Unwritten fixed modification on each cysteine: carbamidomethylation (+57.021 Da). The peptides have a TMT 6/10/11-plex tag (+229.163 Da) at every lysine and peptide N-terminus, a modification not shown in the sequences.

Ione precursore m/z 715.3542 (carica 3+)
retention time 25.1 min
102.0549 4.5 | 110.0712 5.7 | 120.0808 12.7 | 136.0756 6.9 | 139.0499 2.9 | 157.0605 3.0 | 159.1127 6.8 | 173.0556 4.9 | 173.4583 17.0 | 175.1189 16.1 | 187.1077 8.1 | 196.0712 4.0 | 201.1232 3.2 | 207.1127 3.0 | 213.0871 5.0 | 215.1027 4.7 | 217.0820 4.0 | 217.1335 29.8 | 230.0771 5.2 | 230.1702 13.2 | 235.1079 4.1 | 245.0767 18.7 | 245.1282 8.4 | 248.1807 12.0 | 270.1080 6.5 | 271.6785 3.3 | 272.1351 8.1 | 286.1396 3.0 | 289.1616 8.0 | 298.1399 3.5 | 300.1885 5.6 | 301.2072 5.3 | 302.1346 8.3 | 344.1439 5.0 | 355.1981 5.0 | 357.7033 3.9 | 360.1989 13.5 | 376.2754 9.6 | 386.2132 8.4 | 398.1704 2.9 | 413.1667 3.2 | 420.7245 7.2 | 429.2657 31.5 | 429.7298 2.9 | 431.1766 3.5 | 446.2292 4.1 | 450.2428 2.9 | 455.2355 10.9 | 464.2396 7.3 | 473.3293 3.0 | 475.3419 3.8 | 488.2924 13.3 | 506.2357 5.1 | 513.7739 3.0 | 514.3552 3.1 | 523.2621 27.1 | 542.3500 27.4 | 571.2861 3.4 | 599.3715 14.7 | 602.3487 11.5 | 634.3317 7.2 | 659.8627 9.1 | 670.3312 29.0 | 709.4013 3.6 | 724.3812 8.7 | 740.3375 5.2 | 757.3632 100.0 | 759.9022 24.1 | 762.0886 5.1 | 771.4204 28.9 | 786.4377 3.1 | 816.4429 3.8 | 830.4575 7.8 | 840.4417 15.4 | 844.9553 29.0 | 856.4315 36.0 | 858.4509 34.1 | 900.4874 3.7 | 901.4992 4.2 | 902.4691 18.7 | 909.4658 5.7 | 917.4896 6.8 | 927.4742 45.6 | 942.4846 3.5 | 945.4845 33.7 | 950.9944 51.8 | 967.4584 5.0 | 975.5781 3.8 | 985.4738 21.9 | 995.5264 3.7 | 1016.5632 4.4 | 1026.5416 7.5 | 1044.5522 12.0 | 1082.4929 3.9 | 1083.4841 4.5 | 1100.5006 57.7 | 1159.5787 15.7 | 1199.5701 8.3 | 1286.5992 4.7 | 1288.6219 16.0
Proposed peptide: AQLGN[Deamidated]GSSVDEVSFYANR
Probability: 98%
Calculated mass: 2143.0385 Da
Fragment ions: 102.0549 = Imm-E, 120.0808 = Imm-F, 136.0756 = Imm-Y, 159.1127 = internal SV-28, 173.0556 = internal GN[Deamidated], 175.1189 = y1, 187.1077 = internal SV, 207.1127 = internal SF-28, 215.1027 = internal VD, 217.0820 = internal DE-28, 230.0771 = internal GN[Deamidated]G, 230.1702 = cleaved tag, 235.1079 = internal SF, 245.0767 = internal DE, 272.1351 = y2-17, 286.1396 = internal LGN[Deamidated], 289.1616 = y2, 301.2072 = b1, 302.1346 = internal SVD, 344.1439 = internal VDE, 360.1989 = y3, 398.1704 = internal SFY, 429.2657 = b2, 431.1766 = internal SVDE, 506.2357 = y4-17, 514.3552 = a3, 523.2621 = y4, 542.3500 = b3, 599.3715 = b4, 670.3312 = y5, 740.3375 = y6-17, 757.3632 = y6, 771.4204 = b6, 830.4575 = a7, 840.4417 = b7-18, 856.4315 = y7, 858.4509 = b7, 917.4896 = a8, 927.4742 = b8-18, 945.4845 = b8, 967.4584 = y8-18, 985.4738 = y8, 1016.5632 = a9, 1026.5416 = b9-18, 1044.5522 = b9, 1082.4929 = y9-18, 1083.4841 = y9-17, 1100.5006 = y9, 1159.5787 = b10, 1199.5701 = y10, 1286.5992 = y11, 1288.6219 = b11

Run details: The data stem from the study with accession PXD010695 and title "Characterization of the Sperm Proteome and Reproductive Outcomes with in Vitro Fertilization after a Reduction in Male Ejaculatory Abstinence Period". Sample from Homo sapiens. Digestion enzyme: trypsin. Fragmentation: HCD; instrument: Orbitrap Fusion.